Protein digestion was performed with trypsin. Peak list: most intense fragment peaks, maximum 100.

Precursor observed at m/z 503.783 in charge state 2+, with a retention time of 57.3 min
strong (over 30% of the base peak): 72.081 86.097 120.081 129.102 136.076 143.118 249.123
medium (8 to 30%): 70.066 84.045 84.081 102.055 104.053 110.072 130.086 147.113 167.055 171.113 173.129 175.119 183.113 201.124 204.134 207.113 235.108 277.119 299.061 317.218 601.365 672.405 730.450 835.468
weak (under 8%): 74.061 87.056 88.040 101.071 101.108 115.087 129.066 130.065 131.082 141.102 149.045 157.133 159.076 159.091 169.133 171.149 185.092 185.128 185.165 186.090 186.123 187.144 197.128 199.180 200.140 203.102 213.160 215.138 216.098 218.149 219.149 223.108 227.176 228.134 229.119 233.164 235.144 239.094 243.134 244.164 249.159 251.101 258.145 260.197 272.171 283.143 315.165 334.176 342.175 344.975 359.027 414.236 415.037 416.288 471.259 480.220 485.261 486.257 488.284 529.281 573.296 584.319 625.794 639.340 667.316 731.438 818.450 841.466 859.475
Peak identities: 147.113: y1 +K; 204.134: y2 +G; 317.218: y3 +I; 416.288: y4 +V; 730.450: y7 +TNV; 277.119: b2 +FE; 129.102: y1-18; 130.086: y1-17; 186.123: y2-18; 249.123: a2; 315.165: int(TNV); 414.236: int(TNVV); 72.081: imm(V); 74.061: imm(T); 84.045: imm(E-18); 84.081: imm(K-17); 86.097: imm(L/I); 87.056: imm(N); 101.108: imm(K); 102.055: imm(E); 120.081: imm(F)
Sequence: FETNVVIGK (99%)
Theoretical neutral mass: 1005.5495 Da
Share of listed intensity explained: 45%
Backbone bonds with an ion: 5 of 8
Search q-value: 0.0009